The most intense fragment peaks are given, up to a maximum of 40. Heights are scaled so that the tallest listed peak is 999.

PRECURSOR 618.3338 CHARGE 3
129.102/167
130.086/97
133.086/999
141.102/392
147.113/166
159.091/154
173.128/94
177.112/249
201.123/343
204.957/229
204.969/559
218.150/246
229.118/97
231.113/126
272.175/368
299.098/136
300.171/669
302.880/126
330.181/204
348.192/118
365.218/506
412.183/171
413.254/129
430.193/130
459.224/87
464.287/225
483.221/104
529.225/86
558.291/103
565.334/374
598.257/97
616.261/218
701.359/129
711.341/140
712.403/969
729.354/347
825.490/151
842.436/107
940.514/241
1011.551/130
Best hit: IWISN(+0.98)GGLADIFTVFAK (95%)
Modified residues: deamidation on N5
Precursor mass error: +1.3 ppm
Share of listed intensity explained: 59%
Residues whose order the peaks leave open: I1-W2, S4-G7
Ion assignments:
y1: 147.113
y2: 218.150
y3: 365.218
y4: 464.287
y5: 565.334
y6: 712.403
y7: 825.490
y8: 940.514
y9: 1011.551
b2: 300.171
b3: 413.254
b7: 729.354
b8: 842.436
y1-H2O: 129.102
y1-NH3: 130.086
y2-NH3: 201.123
y3-NH3: 348.192
b7-H2O: 711.341
a2: 272.175
a7: 701.359
internal DI: 229.118
immonium W: 159.091

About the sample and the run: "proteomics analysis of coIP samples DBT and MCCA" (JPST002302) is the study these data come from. Derived from Mus musculus. The sample: genotype: wild type; treatment: IgG control pull-down. Proteins were proteolysed with trypsin. Measured on Q Exactive (HCD).